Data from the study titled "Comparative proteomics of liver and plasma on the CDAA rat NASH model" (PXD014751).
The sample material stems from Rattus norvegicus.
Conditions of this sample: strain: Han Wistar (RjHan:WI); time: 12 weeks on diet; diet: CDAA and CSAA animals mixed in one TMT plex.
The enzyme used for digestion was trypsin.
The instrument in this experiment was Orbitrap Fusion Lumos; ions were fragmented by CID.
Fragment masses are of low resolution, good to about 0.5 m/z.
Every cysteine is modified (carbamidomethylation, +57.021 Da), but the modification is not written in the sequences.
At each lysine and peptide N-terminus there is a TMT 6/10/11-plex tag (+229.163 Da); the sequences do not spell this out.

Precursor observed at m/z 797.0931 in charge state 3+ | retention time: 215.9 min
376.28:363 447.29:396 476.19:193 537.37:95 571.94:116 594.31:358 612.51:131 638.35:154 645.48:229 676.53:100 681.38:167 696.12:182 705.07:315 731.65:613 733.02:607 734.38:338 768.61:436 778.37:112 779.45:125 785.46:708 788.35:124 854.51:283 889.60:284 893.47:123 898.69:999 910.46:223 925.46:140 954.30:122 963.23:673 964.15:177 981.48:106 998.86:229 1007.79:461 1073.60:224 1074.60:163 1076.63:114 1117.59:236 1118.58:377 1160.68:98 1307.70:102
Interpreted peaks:
376.28,y1
447.29,y2
594.31,y3
681.38,y4
910.46,y6
981.48,y7
734.38,b4
1073.60,b7
537.37,b7^2+
1160.68,b8
1307.70,b9
705.07,b10^2+
898.69,b14^2+
1007.79,b16^2+
778.37,y5-17
571.94,b8-18^2+
645.48,b9-18^2+
696.12,b10-18^2+
731.65,b11-18^2+
889.60,b14-18^2+
963.23,b15-18^2+
998.86,y16^2+ or b16-18^2+
1074.60,b7 iso1
Top hit: YVLEPEISFTADNSFAK
Match probability: 0.99
PTMs: only the fixed ones | Monoisotopic mass: 2388.2619 Da | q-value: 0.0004 | Measured neutral mass: 2388.257 Da | Order not fixed by the main ion series: Y1-E4, P5-I7, D12-N13